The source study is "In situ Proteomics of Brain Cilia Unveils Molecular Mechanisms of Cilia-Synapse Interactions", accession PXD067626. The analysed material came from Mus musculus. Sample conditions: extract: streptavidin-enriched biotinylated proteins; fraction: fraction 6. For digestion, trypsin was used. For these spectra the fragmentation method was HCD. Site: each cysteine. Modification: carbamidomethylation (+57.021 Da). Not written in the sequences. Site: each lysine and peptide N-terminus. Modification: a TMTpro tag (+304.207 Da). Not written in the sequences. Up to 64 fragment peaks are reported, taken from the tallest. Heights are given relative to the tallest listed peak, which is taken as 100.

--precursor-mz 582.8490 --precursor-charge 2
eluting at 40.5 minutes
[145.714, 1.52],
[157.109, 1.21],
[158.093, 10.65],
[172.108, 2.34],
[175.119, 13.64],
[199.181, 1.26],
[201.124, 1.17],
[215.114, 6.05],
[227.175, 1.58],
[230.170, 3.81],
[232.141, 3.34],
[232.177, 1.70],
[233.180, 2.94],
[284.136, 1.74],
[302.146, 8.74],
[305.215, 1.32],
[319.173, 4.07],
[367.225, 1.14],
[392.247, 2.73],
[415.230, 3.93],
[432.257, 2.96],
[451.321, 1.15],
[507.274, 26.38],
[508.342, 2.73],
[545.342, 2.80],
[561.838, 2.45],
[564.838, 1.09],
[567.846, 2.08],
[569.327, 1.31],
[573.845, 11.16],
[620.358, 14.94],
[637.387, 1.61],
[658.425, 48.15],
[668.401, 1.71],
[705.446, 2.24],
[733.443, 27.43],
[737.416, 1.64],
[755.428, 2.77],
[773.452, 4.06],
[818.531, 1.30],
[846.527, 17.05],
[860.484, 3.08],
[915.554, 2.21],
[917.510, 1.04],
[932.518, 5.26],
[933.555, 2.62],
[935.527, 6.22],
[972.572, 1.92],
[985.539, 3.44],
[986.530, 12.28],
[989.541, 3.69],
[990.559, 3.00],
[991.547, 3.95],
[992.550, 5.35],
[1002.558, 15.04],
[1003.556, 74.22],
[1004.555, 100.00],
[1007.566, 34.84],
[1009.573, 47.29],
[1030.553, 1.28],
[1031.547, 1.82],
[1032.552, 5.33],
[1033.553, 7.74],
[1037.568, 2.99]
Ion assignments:
* 658.43 = y6
* 733.44 = b4
* 507.27 = b2
* 846.53 = b5
* 620.36 = b3
* 175.12 = y1
* 573.85 = parent-H2O++
* 158.09 = y1-NH3
* 302.15 = y3-NH3
* 215.11 = y2-NH3
* 319.17 = y3
* 773.45 = y7
* 415.23 = y4-NH3
* 232.14 = y2
* 432.26 = y4
* 545.34 = y5
* 392.25 = b1
* 933.56 = b6
* 705.45 = a4
* 915.55 = b6-H2O
* 972.57 = b7-H2O
* 305.22 = cleaved tag
* 818.53 = a5
* 157.11 = y1-H2O
Leading candidate: SDLLLSGR
Conf.: 0.99
Modifications: only the fixed ones
Chemical formula: C44[13C]7H90N12[15N]2O16
Theoretical neutral mass: 1163.6835 Da
Explained intensity: 37%
Bonds covered: 7 of 7
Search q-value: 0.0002
From protein: Protein arginine N-methyltransferase 5 (Prmt5, Q8CIG8)
Location: 69-76
Organism: Mus musculus
Measured neutral mass: 1163.683 Da